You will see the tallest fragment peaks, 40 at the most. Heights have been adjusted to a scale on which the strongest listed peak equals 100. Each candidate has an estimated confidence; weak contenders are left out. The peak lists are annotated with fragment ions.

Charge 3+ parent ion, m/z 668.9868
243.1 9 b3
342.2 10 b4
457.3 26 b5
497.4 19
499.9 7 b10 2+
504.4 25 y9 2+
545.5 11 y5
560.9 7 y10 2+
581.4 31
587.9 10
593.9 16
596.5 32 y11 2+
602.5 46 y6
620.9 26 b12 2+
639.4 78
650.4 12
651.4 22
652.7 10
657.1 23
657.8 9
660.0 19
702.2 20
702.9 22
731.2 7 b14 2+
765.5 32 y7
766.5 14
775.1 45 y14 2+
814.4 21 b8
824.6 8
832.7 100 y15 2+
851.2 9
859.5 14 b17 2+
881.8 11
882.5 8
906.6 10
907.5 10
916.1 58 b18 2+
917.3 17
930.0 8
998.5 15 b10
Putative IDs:
#1 GNAVDPMEALNQYGADAIR (near certain, 99%)
Chemical formula: C84H133N25O30S
Monoisotopic mass: 2003.9371 Da
Precursor error: +0.7 ppm
Cleavages seen: 11 of 18
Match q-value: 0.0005
Species: Butyrivibrio fibrisolvens

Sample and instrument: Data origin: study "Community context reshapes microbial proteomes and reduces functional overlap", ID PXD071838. The protease used was trypsin. These are CID spectra. MS2 resolution: low (0.5 m/z tolerance).